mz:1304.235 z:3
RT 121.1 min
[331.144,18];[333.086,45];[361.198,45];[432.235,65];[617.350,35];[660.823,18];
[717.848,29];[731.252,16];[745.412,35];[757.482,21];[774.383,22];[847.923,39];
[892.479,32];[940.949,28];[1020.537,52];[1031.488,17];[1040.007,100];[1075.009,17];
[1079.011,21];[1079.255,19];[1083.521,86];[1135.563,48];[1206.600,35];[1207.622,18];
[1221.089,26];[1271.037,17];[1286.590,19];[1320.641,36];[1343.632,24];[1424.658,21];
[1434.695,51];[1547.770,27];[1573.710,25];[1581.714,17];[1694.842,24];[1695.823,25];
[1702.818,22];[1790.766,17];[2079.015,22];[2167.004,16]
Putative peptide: GLC[+57.0215]GDMNGEQYDEFQSPTGEFLNNADQFQK[+58.0055]AWR (35%)
Observed mass: 3909.683 Da
Marked peaks:
[331.144,18] "b3";[333.086,45] "internal-C[+57.0215]GD";[361.198,45] "y2";[432.235,65] "y3";[617.350,35] "none";[660.823,18] "none";
[717.848,29] "none";[731.252,16] "b7-NH3";[745.412,35] "none";[757.482,21] "none";[774.383,22] "none";[847.923,39] "none";
[892.479,32] "none";[940.949,28] "none";[1020.537,52] "none";[1031.488,17] "y17-H2O++";[1040.007,100] "none";[1075.009,17] "y18-H2O++";
[1079.011,21] "none";[1079.255,19] "none";[1083.521,86] "none";[1135.563,48] "none";[1206.600,35] "none";[1207.622,18] "none";
[1221.089,26] "none";[1271.037,17] "none";[1286.590,19] "none";[1320.641,36] "none";[1343.632,24] "none";[1424.658,21] "none";
[1434.695,51] "none";[1547.770,27] "none";[1573.710,25] "y26-NH3++";[1581.714,17] "none";[1694.842,24] "none";[1695.823,25] "y13";
[1702.818,22] "none";[1790.766,17] "y30++";[2079.015,22] "none";[2167.004,16] "y18"

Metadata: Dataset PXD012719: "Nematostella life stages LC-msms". Source species: Nematostella vectensis. For digestion, trypsin was used. For these measurements the instrument was Q Exactive and fragmentation was done by HCD.